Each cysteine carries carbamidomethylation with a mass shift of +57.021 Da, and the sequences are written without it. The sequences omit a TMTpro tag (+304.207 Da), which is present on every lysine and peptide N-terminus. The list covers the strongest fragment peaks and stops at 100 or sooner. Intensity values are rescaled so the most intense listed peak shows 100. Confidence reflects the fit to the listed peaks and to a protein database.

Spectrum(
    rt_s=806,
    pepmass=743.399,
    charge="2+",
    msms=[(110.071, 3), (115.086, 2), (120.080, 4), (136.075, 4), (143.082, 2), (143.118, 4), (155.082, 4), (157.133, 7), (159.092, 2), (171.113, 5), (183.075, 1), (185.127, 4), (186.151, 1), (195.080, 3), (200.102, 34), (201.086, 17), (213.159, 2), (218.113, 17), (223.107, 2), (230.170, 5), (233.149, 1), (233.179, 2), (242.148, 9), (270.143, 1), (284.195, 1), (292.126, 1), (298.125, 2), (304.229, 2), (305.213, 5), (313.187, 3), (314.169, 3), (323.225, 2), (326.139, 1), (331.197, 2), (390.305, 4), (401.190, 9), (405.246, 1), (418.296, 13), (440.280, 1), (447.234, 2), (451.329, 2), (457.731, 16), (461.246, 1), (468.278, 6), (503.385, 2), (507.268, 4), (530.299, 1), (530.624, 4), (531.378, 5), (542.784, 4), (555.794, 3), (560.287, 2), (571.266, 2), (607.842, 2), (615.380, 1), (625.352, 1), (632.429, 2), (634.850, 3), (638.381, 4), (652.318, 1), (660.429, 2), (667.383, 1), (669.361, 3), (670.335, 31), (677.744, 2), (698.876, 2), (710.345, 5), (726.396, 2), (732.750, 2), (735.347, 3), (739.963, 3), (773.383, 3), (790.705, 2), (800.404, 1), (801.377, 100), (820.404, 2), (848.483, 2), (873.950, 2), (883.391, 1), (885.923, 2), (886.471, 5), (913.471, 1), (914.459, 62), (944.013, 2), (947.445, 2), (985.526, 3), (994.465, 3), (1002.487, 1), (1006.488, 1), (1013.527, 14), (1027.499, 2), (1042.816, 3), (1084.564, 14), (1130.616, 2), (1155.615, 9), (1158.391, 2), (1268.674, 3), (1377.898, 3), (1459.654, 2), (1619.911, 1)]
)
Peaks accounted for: 115.086 int. AA-CO | 136.075 imm Y | 143.082 int. AA | 143.118 int. VA-CO | 157.133 int. AI-CO | 171.113 int. VA | 185.127 int. AI | 200.102 y2-H2O | 201.086 y2-NH3 | 213.159 int. IV | 218.113 y2 | 242.148 int. IQ | 284.195 int. IVA | 305.213 tag ion | 313.187 y3-H2O | 314.169 y3-NH3 | 331.197 y3 | 440.280 a1 | 468.278 b1 | 652.318 b3-H2O | 670.335 b3 | 773.383 a4 | 801.377 b4 | 913.471 y9-H2O | 914.459 b5 | 985.526 a6 | 1013.527 b6 | 1084.564 b7 | 1268.674 b9
Putative peptide: YSDMIVAAIQA
How sure: 99%
Lower-ranked matches: none
Modified residues: only the fixed ones | Molecular formula: C60[13C]7H109N13[15N]2O20S | Share of listed intensity explained: 64% | Cleavages seen: 8 of 10 | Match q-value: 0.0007 | Taxon: Homo sapiens | Neutral mass: 1484.783 Da | Termini: one end was not made by the enzyme | Residues whose order the peaks leave open: S2-D3, Q10-A11

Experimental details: Organism of origin: Homo sapiens. Sample details: run type: fraction series; material: spinal cord tissue; extract: high-pH reversed-phase peptide fraction; fraction: 86. Digestion of the proteins employed trypsin. MS2 spectra: HCD, acquired on Orbitrap Astral.